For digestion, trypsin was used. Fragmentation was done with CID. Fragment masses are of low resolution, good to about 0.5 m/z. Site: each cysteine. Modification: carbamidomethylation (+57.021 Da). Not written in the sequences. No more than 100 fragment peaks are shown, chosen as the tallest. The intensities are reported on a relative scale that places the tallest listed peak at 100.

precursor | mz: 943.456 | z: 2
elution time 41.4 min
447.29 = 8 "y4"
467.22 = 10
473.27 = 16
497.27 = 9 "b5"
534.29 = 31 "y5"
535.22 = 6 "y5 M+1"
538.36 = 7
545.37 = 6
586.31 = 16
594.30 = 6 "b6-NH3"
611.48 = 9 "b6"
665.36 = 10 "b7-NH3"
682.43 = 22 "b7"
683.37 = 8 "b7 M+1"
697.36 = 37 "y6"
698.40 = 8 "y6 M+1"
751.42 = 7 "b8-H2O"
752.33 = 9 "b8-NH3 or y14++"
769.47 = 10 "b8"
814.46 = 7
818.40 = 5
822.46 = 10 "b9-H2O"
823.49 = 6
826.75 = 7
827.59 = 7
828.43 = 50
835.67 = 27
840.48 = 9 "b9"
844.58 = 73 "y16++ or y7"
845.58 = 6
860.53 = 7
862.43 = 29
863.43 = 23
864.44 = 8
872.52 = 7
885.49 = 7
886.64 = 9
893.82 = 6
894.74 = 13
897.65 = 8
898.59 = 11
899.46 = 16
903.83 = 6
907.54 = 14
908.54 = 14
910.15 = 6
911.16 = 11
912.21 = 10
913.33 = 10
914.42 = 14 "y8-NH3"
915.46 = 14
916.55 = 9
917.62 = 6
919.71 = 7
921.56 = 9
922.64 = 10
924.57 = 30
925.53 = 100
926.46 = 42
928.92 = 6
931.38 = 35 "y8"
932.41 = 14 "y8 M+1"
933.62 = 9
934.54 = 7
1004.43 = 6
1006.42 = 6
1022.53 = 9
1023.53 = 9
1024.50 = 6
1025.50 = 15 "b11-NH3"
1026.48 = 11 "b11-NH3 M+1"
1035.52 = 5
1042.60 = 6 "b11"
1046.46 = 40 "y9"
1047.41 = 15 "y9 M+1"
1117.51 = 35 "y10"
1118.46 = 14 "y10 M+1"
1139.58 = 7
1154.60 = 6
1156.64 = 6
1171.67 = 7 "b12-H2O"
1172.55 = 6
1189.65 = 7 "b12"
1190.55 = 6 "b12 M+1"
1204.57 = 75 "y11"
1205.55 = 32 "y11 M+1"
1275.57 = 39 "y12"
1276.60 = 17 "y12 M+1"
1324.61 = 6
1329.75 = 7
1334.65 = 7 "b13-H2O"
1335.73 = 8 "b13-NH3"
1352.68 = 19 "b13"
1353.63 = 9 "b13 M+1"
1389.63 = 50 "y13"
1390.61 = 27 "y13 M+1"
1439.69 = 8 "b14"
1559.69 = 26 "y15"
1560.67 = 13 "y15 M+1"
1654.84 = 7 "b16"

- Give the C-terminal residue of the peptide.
  Arginine, symbol R.

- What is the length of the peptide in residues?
  It contains 18 residues.

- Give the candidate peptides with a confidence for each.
  1. VVQGLNASADSFYSSQGR: firm

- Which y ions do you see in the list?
  y4, y5, y6, y8, y9, y10, y11, y12, y13 and y15.

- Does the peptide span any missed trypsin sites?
  None were missed.

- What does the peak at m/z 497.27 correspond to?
  The ion at m/z 497.27 is b5, corresponding to the first 5 residues (VVQGL), charge 1+.